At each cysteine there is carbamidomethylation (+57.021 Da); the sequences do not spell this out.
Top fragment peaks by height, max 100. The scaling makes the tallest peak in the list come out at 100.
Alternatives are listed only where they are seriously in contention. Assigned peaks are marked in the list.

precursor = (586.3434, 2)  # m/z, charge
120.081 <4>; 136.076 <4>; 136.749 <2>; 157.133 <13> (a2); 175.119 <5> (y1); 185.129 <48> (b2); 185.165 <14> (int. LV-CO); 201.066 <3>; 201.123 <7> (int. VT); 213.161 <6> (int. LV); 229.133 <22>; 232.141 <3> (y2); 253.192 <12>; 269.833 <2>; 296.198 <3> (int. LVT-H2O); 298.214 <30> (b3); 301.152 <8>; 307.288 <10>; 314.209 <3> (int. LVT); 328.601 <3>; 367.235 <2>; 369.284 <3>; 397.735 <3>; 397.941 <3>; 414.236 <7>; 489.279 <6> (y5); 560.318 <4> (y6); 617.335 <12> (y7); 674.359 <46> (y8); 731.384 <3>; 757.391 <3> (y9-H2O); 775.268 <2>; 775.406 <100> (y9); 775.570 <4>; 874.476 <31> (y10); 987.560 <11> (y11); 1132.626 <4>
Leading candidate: LALVTGGASGIGR
How sure: moderate
Not ruled out: LAIVTGGASGIGR (very weak)

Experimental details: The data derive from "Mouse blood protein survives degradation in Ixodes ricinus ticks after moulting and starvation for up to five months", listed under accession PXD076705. The sample was sourced from Ixodes ricinus. The sample: material: whole tick protein extract (pooled ticks). The proteins were cleaved with trypsin. The spectra come from Q Exactive HF, and fragmentation was by HCD.